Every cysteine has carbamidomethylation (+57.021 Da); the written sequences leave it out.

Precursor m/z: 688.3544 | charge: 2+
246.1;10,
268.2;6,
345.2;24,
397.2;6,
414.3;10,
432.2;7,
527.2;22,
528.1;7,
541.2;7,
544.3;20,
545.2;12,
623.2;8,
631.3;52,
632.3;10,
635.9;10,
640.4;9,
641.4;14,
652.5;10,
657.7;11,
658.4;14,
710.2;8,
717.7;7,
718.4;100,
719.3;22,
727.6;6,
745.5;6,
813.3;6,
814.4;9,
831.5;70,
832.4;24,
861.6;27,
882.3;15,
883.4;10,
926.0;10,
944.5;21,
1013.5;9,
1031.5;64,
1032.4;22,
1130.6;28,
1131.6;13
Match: NMVSILSSFESR(+6.02)
How sure: confident, 99%
Modified residues: a heavy SILAC label on R12
Formula: C52[13C]6H96N16O20S
Monoisotopic mass: 1374.6909 Da
Explained intensity: 81%
Cleavages seen: 9 of 11
From protein: Exocyst complex component 7 (EXOC7, Q9UPT5)
Residues: 41-52
Precursor neutral mass: 1374.694 Da
Peak annotations: 246.1 b_2, 268.2 y_2, 345.2 b_3, 397.2 y_3, 414.3 b_4-18, 432.2 b_4, 527.2 y_4-17 or b_5-18, 544.3 y_4, 631.3 y_5, 632.3 y_5+i, 640.4 b_6-18, 641.4 b_6-17, 658.4 b_6, 718.4 y_6, 719.3 y_6+i, 727.6 b_7-18, 745.5 b_7, 813.3 y_7-18, 814.4 b_8-18 or y_7-17, 831.5 y_7, 832.4 b_8, 944.5 y_8, 1013.5 y_9-18, 1031.5 y_9, 1032.4 y_9+i, 1130.6 y_10, 1131.6 y_10+i

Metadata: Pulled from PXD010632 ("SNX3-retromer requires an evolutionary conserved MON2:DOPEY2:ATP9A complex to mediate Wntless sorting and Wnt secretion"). The sample derives from Homo sapiens. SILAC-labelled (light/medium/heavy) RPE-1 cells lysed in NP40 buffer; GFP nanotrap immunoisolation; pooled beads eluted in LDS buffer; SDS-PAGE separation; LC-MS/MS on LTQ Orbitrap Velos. Recorded for this sample: strain: RPE-1; material: cell lysate; extract: GFP nanotrap immunoprecipitation; silac channels: GFP (light), GFP-SNX3 (medium), GFP-SNX12 (heavy). Enzyme: trypsin. Instrument used: LTQ Orbitrap Velos. Fragmentation used: CID. Expect fragment mass errors of up to 0.5 m/z.